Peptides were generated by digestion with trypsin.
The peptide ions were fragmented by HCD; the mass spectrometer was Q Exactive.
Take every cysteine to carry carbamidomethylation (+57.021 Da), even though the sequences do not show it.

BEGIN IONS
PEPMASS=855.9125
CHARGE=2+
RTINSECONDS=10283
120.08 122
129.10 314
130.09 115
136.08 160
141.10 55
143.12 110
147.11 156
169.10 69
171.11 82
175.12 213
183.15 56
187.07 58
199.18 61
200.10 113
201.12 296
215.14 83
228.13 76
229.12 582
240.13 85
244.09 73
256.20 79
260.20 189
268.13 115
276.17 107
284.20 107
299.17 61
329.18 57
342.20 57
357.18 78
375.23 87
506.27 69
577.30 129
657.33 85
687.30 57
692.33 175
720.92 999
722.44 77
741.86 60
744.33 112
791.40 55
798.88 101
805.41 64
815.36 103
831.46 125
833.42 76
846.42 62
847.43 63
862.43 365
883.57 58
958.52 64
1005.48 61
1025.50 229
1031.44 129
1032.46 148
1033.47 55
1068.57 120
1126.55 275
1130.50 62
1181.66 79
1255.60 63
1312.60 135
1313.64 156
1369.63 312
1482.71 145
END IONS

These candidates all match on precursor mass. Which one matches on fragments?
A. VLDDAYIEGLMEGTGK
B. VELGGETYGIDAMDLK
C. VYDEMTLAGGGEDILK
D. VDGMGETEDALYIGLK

Choice B (VELGGETYGIDAMDLK).

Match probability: 99%
Matched peaks: b2 (229.12), y8 (862.43), y1-H2O (129.10), y13 (1369.63), a2 (201.12), y10 (1126.55), y9 (1025.50), y2 (260.20), y6 (692.33), Imm-Y (136.08), y1 (147.11), y14 (1482.71), y12 (1312.60), y5 (577.30), y1-NH3 (130.09), int. LG-CO (143.12), y3 (375.23), int. LG (171.11), int. ELGG (357.18), int. LGG (228.13), int. GGE (244.09), y4 (506.27), y7 (805.41), y11 (1255.60), y14²⁺ (741.86), int. GE (187.07), b3 (342.20)